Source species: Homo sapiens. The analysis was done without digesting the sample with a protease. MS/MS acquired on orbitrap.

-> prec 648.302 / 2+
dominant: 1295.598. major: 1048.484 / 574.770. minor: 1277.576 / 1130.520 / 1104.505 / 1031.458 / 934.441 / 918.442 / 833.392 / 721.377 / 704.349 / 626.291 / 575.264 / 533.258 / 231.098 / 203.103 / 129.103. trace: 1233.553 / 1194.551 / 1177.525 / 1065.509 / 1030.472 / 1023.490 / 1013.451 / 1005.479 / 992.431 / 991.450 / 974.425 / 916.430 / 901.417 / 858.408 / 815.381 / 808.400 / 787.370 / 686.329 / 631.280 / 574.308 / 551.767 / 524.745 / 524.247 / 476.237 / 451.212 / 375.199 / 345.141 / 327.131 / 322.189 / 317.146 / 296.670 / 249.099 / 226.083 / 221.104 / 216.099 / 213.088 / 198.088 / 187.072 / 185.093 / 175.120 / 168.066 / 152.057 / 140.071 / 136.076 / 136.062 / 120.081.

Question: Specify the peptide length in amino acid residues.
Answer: Residues: 10.

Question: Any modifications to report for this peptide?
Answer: Nope.

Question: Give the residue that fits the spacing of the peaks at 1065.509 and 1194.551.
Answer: Between the peaks lies a gap of 129.042, matching glutamate (E), for which the residue mass is 129.043.

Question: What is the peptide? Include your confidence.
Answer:
1. TENTEENRRF | 99%

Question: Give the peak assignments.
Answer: 1295.60 -> precursor, 1048.48 -> y8-NH3, 203.10 -> a2, 231.10 -> b2, 934.44 -> y7-NH3, 833.39 -> y6-NH3, 704.35 -> y5-NH3, 1130.52 -> b9, 533.26 -> y8²⁺, 721.38 -> y5, 1194.55 -> y9, 524.75 -> y8-NH3²⁺, 1177.53 -> y9-NH3, 524.25 -> y8-H2O²⁺, 322.19 -> y2, 345.14 -> b3, 120.08 -> imm(F), 317.15 -> a3, 327.13 -> b3-H2O, 213.09 -> b2-H2O, 476.24 -> y7²⁺, 1065.51 -> y8, 974.43 -> b8

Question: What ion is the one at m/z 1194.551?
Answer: What appears at m/z 1194.551 is y9, namely the last 9 residues (ENTEENRRF), charge 1+.

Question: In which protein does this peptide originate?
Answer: Fructose-bisphosphate aldolase A (ALDOA, P04075), residues 49 to 58.

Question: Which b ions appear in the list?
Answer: b2, b3, b8 and b9.

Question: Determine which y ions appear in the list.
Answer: y2, y5, y7, y8 and y9.